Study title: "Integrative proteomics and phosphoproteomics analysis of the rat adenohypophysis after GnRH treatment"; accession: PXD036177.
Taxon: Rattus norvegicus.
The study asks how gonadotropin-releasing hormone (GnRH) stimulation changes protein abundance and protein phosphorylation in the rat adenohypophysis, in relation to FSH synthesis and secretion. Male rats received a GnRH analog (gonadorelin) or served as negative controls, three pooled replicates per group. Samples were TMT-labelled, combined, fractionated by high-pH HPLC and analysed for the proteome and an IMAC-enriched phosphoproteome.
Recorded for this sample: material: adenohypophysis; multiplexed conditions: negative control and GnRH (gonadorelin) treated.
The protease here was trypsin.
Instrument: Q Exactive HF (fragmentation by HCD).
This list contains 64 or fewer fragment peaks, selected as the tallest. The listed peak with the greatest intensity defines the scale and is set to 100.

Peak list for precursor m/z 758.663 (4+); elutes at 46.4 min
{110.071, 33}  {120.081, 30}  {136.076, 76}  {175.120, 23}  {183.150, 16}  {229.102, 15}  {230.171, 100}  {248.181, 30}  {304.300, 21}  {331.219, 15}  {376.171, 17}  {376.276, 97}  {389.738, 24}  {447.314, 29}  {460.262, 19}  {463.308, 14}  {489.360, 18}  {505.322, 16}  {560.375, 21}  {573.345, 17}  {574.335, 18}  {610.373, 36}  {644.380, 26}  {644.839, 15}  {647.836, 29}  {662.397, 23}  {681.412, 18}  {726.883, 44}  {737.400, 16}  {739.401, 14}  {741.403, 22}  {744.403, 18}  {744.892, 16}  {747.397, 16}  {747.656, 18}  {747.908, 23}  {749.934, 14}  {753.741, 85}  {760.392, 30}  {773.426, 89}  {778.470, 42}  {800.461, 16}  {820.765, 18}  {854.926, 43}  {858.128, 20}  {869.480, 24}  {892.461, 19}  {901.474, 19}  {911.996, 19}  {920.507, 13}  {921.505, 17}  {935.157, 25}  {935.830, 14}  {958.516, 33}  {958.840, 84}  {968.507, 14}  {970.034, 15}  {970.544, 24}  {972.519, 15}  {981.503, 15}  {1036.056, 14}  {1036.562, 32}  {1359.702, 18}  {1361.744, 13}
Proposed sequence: no reliable match
Precursor neutral mass: 3030.623 Da